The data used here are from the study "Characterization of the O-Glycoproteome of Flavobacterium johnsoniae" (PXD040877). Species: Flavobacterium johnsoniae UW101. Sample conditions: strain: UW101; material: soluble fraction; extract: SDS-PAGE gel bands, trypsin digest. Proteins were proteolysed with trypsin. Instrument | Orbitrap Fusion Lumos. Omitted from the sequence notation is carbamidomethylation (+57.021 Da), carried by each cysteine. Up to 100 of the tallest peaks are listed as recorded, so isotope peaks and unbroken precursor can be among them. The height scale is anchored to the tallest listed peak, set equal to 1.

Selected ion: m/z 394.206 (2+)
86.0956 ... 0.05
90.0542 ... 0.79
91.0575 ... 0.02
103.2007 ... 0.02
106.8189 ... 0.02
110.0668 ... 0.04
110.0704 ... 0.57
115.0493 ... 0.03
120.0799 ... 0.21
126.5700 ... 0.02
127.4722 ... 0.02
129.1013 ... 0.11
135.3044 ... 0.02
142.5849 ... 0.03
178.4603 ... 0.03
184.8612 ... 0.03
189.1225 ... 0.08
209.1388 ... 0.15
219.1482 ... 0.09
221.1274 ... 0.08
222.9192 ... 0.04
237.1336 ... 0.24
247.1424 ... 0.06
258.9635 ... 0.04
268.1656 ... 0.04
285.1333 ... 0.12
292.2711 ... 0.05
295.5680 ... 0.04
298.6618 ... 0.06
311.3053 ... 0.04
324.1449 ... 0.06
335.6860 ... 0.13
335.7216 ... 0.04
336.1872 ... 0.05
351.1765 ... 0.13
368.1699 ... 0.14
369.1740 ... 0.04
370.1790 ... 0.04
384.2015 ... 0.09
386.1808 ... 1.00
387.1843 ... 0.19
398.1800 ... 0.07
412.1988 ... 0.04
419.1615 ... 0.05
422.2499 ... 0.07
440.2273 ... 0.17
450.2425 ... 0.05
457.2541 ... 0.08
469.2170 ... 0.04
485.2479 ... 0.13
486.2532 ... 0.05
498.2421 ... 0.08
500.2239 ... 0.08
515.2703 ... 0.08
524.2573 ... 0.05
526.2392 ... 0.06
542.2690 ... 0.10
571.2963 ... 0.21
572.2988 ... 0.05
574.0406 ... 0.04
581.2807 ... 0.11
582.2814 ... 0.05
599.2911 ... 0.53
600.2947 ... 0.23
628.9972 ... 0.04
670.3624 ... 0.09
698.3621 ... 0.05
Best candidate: TFHVGGVA
Reliability: almost certain
Could also be: none in contention
Theoretical neutral mass: 786.4024 Da
Explained intensity: 74%
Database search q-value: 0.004
Termini: one end was not made by the enzyme
Explained peaks: y1 90.0542, y1 iso1 91.0575, imm H 110.0704, internal GG 115.0493, imm F 120.0799, y2 189.1225, internal HV-CO 209.1388, a2 221.1274, internal HV 237.1336, internal FH 285.1333, internal HVGG 351.1765, b3-H2O 368.1699, b3-H2O iso1 369.1740, internal FHV 384.2015, b3 386.1808, b3 iso1 387.1843, a4 457.2541, b4 485.2479, b4 iso1 486.2532, b5-H2O 524.2573, b5 542.2690, a6 571.2963, a6 iso1 572.2988, b6-H2O 581.2807, b6-H2O iso1 582.2814, b6 599.2911, b6 iso1 600.2947, a7 670.3624, b7 698.3621